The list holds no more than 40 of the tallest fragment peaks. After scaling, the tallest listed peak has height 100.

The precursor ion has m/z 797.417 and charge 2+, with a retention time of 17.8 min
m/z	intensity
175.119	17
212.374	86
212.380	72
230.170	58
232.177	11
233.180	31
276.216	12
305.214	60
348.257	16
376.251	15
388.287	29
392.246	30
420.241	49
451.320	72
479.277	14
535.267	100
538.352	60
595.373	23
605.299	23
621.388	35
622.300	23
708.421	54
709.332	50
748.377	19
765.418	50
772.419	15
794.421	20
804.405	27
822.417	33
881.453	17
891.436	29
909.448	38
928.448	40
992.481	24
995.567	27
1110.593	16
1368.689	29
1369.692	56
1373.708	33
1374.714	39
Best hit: [TMTpro]-DDSSLSM[Oxidation]SK[TMTpro]
Confidence: secure
Chemical formula: C53[13C]14H114N12[15N]4O25S
Cleavages seen: 8 of 8
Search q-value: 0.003
Observed mass: 1592.819 Da
Order taken from the database: none
What each peak is:
451.320  y1
538.352  y2
772.419  y4
420.241  b1
535.267  b2
622.300  b3
709.332  b4
822.417  b5
909.448  b6
621.388  y3-CH4SO
708.421  y4-CH4SO
995.567  y7-CH4SO
1110.593  y8-CH4SO
804.405  b5-H2O
891.436  b6-H2O
992.481  b7-CH4SO
392.246  a1
794.421  a5
881.453  a6
765.418  prec-CH4SO++
305.214  tag ion

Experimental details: organism=Rattus norvegicus. Recorded for this sample: material: whole brain. Protein digestion was performed with trypsin. Measured on Orbitrap Fusion (HCD).